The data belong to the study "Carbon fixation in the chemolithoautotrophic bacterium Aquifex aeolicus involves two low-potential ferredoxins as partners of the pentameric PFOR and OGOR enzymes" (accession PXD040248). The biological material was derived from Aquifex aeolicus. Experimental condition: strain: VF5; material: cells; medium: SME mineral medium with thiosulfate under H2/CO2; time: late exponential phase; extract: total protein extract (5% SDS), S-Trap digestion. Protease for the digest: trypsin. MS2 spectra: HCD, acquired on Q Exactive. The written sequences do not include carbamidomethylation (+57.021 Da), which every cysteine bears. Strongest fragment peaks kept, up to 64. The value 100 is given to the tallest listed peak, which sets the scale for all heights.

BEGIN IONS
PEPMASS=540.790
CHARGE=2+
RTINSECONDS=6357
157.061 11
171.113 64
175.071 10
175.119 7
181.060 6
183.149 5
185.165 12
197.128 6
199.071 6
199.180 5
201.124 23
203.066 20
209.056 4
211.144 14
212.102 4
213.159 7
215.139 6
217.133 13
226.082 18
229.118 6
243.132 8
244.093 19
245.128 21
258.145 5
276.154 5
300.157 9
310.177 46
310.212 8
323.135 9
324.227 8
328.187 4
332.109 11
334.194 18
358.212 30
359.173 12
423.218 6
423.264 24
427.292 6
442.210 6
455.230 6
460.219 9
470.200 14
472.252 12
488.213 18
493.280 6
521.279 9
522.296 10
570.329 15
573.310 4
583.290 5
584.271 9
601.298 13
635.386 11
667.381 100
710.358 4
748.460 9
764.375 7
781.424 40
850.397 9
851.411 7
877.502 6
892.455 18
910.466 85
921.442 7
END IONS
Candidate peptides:
1. GIENPFLYK 99%
Mods: none
Elemental formula: C52H77N11O14
Intensity explained: 63%
Backbone bonds with an ion: 6 of 8
Protein match: Alanine--tRNA ligase (alaS, O67323)
Measured neutral mass: 1079.565 Da
Order not shown by the fragments: G1-I2, Y8-K9
Explained peaks: 171.11 b_2, 212.10 NP internal, 215.14 IE-CO internal, 217.13 PF-CO internal, 226.08 EN-H2O internal, 243.13 IE internal, 244.09 EN internal, 245.13 PF internal, 300.16 b_3, 310.18 y_2, 334.19 y_5++, 358.21 PFL internal, 359.17 NPF internal, 423.26 y_3, 472.25 NPFL internal, 488.21 ENPF internal, 521.28 PFLY internal, 570.33 y_4, 667.38 y_5, 781.42 y_6, 892.46 y_7-H2O, 910.47 y_7